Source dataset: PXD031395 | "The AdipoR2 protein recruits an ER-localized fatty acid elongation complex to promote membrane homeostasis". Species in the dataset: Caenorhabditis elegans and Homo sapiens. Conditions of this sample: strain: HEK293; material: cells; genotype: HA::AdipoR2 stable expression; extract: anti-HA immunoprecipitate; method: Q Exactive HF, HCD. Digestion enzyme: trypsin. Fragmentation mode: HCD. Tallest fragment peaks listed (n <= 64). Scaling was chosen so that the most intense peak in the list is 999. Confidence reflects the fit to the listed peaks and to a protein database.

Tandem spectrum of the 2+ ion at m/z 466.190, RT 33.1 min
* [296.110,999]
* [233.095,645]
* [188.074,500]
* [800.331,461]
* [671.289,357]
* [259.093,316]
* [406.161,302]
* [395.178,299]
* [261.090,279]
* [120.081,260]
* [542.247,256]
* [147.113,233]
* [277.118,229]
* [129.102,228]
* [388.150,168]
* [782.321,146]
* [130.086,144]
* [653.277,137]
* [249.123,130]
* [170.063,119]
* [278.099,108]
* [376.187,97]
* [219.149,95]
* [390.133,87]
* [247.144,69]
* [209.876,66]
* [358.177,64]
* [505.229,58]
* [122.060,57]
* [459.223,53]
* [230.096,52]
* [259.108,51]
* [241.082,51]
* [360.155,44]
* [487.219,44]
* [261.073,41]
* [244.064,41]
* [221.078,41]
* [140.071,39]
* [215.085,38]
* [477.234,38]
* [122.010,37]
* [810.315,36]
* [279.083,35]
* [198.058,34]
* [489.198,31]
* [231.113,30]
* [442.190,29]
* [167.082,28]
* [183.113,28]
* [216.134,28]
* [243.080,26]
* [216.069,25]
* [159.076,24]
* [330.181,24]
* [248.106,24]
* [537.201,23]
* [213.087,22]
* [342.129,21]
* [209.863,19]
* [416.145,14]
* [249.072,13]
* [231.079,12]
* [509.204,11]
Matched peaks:
m/z 120.081: immonium F
m/z 129.102: y1-H2O
m/z 130.086: y1-NH3
m/z 147.113: y1
m/z 219.149: internal FV-CO
m/z 221.078: internal VC(mmts)-CO
m/z 233.095: a2
m/z 241.082: internal EE-H2O
m/z 243.080: b2-H2O
m/z 247.144: internal FV
m/z 249.072: internal VC(mmts)
m/z 249.123: internal EF-CO
m/z 259.093: internal EE
m/z 259.108: internal EF-H2O
m/z 261.090: b2
m/z 277.118: internal EF
m/z 278.099: y2-H2O
m/z 279.083: y2-NH3
m/z 296.110: y2
m/z 358.177: internal EFV-H2O
m/z 376.187: internal EFV
m/z 388.150: internal EEF-H2O
m/z 390.133: b3
m/z 395.178: y3
m/z 406.161: internal EEF
m/z 505.229: internal EEFV
m/z 509.204: a4
m/z 537.201: b4
m/z 542.247: y4
m/z 653.277: y5-H2O
m/z 671.289: y5
m/z 782.321: y6-H2O
m/z 800.331: y6
Peptide: MEEFVC(mmts)K (99%)
Formula: C39H62N8O12S3; Cleavages seen: 6 of 6; Source protein: Adiponectin receptor protein 2 (ADIPOR2, Q86V24); Organism: Homo sapiens; Order not fixed by the main ion series: none